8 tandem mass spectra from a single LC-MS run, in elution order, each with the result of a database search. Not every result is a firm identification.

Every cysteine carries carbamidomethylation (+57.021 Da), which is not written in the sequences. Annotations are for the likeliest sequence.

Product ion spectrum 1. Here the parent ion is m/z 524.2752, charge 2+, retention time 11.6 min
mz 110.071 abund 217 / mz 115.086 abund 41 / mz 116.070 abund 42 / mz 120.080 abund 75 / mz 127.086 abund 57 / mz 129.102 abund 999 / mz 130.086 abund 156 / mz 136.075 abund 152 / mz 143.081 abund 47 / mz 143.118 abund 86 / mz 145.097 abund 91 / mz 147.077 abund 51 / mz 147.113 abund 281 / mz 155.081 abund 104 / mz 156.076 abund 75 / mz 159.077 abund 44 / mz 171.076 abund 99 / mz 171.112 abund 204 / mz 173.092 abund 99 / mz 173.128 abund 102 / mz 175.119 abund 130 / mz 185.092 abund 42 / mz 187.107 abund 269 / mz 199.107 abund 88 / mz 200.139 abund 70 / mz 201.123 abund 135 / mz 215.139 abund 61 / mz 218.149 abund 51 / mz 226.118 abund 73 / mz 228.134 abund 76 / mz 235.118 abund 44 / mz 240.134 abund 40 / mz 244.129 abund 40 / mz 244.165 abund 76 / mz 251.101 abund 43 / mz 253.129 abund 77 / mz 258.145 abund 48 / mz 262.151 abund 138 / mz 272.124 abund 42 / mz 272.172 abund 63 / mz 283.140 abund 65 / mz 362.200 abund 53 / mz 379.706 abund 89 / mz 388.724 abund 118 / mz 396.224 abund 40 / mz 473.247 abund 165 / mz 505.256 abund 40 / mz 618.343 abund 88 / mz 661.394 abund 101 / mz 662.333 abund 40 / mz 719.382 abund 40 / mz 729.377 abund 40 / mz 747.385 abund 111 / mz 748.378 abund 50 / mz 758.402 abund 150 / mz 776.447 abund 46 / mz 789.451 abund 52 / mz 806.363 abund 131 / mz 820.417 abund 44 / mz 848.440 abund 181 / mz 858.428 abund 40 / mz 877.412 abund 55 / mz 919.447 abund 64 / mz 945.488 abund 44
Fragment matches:
m/z 175.12: y1 +R
m/z 262.15: y2 +S
m/z 806.36: y7
m/z 919.45: y8 +I
Call: KINIDSDSR (prob. 0.75)

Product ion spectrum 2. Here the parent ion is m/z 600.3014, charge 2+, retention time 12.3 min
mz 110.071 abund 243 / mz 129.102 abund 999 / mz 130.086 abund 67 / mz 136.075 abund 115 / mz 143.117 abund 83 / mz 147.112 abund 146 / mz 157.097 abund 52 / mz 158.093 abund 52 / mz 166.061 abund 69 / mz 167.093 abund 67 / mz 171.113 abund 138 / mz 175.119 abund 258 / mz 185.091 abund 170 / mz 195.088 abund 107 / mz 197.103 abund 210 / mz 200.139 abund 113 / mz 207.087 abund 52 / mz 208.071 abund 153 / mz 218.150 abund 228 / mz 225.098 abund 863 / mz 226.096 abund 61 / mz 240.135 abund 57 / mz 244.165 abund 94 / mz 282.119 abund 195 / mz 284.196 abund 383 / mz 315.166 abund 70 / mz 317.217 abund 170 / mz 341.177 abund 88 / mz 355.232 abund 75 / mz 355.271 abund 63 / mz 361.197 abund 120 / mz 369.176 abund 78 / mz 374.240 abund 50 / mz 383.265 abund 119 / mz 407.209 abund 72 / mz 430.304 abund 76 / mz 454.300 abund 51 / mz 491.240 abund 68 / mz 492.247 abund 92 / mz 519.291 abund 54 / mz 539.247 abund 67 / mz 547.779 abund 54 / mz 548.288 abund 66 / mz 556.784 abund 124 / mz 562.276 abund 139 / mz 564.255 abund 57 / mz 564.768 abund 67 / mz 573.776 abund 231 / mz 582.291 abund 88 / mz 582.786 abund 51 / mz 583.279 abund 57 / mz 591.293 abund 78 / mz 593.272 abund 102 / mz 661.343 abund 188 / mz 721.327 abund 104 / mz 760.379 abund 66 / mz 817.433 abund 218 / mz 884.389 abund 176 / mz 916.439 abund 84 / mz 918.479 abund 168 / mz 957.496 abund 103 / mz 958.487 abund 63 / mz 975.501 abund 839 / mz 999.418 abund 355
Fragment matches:
m/z 175.12: y1 +R
m/z 491.24: y5
m/z 562.28: y6 +A
m/z 661.34: y7 +V
m/z 817.43: y9 +GV
m/z 918.48: y10 +T
m/z 975.50: y11 +G
m/z 556.78: y12++ +H
m/z 225.10: b2 +SH
m/z 282.12: b3 +G
m/z 158.09: y1-NH3
m/z 957.50: y11-H2O
m/z 547.78: y12-H2O++
m/z 207.09: b2-H2O
m/z 197.10: a2
m/z 591.29: p-H2O++
m/z 129.10: internal-GV-CO
m/z 143.12: internal-VA-CO
m/z 157.10: internal-GV
m/z 167.09: internal-HG-CO
m/z 171.11: internal-VA
m/z 195.09: internal-HG
m/z 315.17: internal-GTGV
m/z 110.07: H immonium
Call: SHGTGVVAGGAMR (prob. 0.99)
Calculated monoisotopic mass: 1198.5877 Da
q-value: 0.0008

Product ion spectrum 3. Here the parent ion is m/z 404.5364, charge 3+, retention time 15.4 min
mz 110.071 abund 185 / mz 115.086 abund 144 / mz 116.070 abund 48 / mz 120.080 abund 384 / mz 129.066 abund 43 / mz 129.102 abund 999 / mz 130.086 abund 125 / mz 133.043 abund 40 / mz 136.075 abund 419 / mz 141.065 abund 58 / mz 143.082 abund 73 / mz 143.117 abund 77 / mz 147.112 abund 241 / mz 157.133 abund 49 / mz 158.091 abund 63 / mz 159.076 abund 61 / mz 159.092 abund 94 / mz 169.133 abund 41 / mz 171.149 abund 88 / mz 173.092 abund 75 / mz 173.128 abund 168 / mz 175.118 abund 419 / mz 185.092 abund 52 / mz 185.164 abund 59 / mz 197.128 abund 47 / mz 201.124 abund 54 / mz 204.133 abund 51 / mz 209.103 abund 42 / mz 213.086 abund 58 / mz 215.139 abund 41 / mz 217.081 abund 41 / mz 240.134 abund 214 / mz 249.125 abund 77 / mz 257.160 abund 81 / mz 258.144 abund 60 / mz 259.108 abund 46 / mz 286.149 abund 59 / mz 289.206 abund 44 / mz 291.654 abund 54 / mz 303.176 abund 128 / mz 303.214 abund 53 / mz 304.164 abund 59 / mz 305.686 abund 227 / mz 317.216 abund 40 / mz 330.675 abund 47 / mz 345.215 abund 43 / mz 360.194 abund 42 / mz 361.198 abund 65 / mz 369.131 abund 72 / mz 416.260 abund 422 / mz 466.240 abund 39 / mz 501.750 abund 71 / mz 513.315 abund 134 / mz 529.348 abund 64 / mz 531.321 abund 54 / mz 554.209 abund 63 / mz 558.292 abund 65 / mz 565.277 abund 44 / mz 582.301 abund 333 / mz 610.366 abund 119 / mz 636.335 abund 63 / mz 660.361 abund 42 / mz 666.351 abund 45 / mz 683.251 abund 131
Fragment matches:
m/z 175.12: y1 +R
m/z 303.18: y2 +Q
m/z 416.26: y3 +L
m/z 529.35: y4 +I
m/z 369.13: b3 +CAH
m/z 554.21: b5 +AN
m/z 683.25: b6 +E
m/z 158.09: y1-NH3
m/z 286.15: y2-NH3
m/z 133.04: a1
m/z 110.07: H immonium
Call: CAHANEILQR (prob. 0.99)
Calculated monoisotopic mass: 1210.5877 Da
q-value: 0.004

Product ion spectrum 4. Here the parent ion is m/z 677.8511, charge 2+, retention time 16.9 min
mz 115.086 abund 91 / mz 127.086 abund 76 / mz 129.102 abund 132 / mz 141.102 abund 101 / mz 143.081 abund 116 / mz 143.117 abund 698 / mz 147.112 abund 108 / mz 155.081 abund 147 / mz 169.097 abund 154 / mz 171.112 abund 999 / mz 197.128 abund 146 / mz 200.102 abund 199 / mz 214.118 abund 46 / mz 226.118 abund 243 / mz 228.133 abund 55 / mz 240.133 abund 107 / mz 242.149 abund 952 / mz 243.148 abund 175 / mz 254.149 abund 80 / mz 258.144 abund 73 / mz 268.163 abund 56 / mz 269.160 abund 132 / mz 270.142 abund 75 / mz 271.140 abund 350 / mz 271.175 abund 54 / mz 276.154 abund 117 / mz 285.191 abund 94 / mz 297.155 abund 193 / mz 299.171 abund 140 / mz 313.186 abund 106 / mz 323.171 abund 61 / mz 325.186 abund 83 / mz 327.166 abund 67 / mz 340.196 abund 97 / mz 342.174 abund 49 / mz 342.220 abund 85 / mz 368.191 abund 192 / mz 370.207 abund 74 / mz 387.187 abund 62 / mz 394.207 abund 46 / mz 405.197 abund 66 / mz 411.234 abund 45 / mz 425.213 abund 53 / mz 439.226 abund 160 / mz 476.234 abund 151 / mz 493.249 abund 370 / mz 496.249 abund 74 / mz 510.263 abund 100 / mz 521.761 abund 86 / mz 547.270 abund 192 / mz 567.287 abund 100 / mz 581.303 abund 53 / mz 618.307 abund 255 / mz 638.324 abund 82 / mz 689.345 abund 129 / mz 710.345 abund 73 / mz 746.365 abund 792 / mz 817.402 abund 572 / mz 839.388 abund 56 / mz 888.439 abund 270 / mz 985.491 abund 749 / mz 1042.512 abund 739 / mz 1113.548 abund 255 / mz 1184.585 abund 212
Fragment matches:
m/z 147.11: y1 +K
m/z 276.15: y2 +E
m/z 405.20: y3 +E
m/z 476.23: y4 +A
m/z 547.27: y5 +A
m/z 618.31: y6 +A
m/z 689.35: y7 +A
m/z 746.37: y8 +G
m/z 817.40: y9 +A
m/z 888.44: y10 +A
m/z 985.49: y11 +P
m/z 493.25: y11++
m/z 1042.51: y12 +G
m/z 521.76: y12++
m/z 1113.55: y13 +A
m/z 1184.59: y14 +A
m/z 171.11: b2 +AV
m/z 242.15: b3 +A
m/z 313.19: b4 +A
m/z 370.21: b5 +G
m/z 129.10: y1-H2O
m/z 258.14: y2-H2O
m/z 387.19: y3-H2O
m/z 143.12: a2
m/z 285.19: a4
m/z 115.09: internal-AA-CO
m/z 127.09: internal-GP-CO
m/z 141.10: internal-PA-CO
m/z 143.08: internal-AA
m/z 155.08: internal-GP
m/z 169.10: internal-PA
m/z 200.10: internal-AAG
m/z 214.12: internal-AAA
m/z 226.12: internal-AGP
m/z 240.13: internal-PAA
m/z 271.14: internal-AAGA
m/z 297.16: internal-AAGP
m/z 299.17: internal-VAAG
m/z 368.19: internal-PAAGA
m/z 439.23: internal-PAAGAA
Call: AVAAGPAAGAAAAEEK (prob. 0.99)
Calculated monoisotopic mass: 1353.6888 Da
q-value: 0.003

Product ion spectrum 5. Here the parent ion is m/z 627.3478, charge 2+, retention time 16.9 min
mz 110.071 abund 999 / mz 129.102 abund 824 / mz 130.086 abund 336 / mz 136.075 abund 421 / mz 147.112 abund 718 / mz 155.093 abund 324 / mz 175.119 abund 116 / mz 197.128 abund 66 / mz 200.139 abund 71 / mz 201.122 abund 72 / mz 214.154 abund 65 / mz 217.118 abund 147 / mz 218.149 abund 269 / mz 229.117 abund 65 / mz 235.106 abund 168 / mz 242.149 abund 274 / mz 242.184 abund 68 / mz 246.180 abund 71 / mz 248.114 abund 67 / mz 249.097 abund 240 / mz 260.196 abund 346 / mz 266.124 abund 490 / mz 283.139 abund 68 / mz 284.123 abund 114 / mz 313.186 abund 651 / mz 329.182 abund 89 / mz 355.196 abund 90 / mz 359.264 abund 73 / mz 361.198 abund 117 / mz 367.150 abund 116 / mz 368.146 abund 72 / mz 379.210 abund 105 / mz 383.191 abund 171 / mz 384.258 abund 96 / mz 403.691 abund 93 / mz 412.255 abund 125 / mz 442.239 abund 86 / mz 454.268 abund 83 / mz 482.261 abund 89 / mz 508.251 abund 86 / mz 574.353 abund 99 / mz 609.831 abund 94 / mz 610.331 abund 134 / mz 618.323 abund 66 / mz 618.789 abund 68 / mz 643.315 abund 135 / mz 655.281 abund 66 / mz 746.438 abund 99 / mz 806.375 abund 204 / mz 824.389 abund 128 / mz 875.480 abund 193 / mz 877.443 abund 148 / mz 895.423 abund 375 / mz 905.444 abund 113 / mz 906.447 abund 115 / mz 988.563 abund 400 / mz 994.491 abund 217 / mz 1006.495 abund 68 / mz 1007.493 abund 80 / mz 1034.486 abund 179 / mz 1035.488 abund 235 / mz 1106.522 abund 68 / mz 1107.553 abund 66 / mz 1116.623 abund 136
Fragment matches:
m/z 147.11: y1 +K
m/z 260.20: y2 +L
m/z 359.26: y3 +V
m/z 574.35: y6 +SGA
m/z 746.44: y8 +TA
m/z 875.48: y9 +E
m/z 988.56: y10 +I
m/z 1116.62: y11 +Q
m/z 266.12: b2 +HQ
m/z 379.21: b3 +I
m/z 508.25: b4 +E
m/z 824.39: b8
m/z 895.42: b9 +A
m/z 994.49: b10 +V
m/z 129.10: y1-H2O
m/z 130.09: y1-NH3
m/z 242.18: y2-H2O
m/z 248.11: b2-H2O
m/z 249.10: b2-NH3
m/z 361.20: b3-H2O
m/z 806.38: b8-H2O
m/z 403.69: b8-H2O++
m/z 214.15: internal-QI-CO
m/z 242.15: internal-QI
m/z 110.07: H immonium
Call: HQIETASGAVLK (prob. 0.99)
Calculated monoisotopic mass: 1252.6776 Da
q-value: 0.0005

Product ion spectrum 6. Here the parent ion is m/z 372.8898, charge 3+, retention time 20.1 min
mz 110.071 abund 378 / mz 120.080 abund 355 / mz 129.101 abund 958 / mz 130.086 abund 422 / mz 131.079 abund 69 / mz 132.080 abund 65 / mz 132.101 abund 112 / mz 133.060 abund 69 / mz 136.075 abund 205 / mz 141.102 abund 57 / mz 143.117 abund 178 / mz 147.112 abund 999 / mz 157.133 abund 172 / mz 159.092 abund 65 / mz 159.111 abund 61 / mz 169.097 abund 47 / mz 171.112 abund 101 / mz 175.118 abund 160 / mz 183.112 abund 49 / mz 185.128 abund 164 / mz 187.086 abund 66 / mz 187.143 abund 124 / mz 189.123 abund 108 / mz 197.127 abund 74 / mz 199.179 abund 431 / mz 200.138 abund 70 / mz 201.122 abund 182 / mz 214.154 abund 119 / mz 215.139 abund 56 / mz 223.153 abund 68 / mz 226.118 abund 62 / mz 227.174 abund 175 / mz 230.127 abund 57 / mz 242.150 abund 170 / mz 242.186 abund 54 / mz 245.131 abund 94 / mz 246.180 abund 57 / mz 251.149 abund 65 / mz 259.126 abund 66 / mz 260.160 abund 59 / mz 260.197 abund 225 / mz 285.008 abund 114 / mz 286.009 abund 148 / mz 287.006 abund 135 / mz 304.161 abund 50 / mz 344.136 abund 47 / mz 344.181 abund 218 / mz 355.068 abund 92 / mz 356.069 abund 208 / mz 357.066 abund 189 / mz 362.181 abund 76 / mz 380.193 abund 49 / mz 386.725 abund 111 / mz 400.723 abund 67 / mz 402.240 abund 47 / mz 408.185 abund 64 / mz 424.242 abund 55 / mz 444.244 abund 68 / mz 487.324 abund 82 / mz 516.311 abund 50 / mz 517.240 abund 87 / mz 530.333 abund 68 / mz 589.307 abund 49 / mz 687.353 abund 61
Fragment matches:
m/z 147.11: y1 +K
m/z 246.18: y2 +V
m/z 159.11: y3++ +A
m/z 487.32: y5 +GI
m/z 251.15: b2 +HI
m/z 380.19: b3 +E
m/z 259.13: b4++ +H
m/z 687.35: b6 +LG
m/z 344.18: b6++
m/z 400.72: b7++ +I
m/z 129.10: y1-H2O
m/z 130.09: y1-NH3
m/z 362.18: b3-H2O
m/z 223.15: a2
m/z 242.15: internal-GIA
m/z 110.07: H immonium
Call: HIEHLGIAVK (prob. 0.99)
Calculated monoisotopic mass: 1115.6451 Da
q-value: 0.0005

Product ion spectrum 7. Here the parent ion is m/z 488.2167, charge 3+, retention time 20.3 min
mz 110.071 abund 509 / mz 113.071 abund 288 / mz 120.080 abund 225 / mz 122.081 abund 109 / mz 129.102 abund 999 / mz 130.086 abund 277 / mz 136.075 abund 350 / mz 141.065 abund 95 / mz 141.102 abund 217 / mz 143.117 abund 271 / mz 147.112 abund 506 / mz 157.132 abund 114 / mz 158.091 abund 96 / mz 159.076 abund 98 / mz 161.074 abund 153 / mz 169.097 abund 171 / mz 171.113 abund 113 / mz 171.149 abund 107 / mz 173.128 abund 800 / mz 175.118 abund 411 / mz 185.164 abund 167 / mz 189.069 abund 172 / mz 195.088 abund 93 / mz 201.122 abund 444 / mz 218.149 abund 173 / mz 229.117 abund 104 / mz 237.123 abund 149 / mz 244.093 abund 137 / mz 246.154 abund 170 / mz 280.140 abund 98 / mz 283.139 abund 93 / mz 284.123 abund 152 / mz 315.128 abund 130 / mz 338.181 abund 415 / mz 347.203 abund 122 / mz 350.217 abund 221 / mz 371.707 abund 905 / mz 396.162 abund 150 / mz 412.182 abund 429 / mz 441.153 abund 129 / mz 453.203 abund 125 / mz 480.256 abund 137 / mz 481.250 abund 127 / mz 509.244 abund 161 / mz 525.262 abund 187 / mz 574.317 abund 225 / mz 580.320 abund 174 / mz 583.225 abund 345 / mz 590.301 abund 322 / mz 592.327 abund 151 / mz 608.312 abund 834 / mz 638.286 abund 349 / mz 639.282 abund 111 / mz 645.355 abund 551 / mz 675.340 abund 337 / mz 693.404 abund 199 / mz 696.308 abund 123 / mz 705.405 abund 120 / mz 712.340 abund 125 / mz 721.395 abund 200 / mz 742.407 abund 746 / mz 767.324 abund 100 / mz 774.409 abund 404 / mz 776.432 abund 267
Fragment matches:
m/z 175.12: y1 +R
m/z 338.18: y2 +Y
m/z 453.20: y3 +D
m/z 638.29: y5 +GQ
m/z 767.32: y6 +E
m/z 280.14: b3 +AAH
m/z 583.23: b6 +GMD
m/z 696.31: b7 +I
m/z 158.09: y1-NH3
m/z 110.07: H immonium
m/z 136.08: Y immonium
Call: AAHGMDIEGQDYR (prob. 0.99)
Calculated monoisotopic mass: 1461.6307 Da
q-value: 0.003

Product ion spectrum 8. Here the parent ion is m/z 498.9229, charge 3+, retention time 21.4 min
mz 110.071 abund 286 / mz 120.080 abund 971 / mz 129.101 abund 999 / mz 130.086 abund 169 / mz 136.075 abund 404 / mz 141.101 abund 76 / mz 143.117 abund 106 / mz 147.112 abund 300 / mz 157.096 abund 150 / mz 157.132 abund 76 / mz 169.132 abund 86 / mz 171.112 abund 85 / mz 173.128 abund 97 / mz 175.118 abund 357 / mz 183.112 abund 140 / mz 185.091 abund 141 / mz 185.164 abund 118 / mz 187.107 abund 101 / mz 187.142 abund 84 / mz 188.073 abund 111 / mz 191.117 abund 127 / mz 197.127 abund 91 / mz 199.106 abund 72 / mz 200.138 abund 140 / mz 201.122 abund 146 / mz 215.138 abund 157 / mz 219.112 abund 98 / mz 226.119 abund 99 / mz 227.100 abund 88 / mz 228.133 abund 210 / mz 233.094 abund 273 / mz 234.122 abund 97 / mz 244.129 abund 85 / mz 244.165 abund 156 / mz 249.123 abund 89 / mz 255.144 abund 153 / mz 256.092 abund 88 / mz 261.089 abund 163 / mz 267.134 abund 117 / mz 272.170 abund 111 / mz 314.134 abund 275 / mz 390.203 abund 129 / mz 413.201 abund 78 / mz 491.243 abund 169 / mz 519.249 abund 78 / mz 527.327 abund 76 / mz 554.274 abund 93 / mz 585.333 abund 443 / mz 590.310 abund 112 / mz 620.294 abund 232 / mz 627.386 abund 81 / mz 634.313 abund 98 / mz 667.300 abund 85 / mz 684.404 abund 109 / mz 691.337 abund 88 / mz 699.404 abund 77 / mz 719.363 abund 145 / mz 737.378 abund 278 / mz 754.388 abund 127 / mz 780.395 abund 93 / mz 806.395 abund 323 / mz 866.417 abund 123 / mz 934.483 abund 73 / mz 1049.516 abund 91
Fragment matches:
m/z 175.12: y1 +R
m/z 390.20: y3 +NT
m/z 519.25: y4 +E
m/z 620.29: y5 +T
m/z 719.36: y6 +V
m/z 806.40: y7 +S
m/z 934.48: y8 +K
m/z 1049.52: y9 +D
m/z 634.31: y11++ +FA
m/z 691.34: y12++ +N
m/z 228.13: b2 +IN
m/z 200.14: a2
m/z 120.08: F immonium
Call: INFADKSVTENTR (prob. 0.99)
Calculated monoisotopic mass: 1493.7474 Da
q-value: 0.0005

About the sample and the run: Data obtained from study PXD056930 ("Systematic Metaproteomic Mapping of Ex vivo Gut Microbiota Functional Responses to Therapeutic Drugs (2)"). Sample conditions: organism: human gut metagenome; material: feces (ex vivo cultured gut microbiota). Enzyme used for proteolysis: trypsin. Mass spectrometer Orbitrap Exploris 480, fragmentation HCD.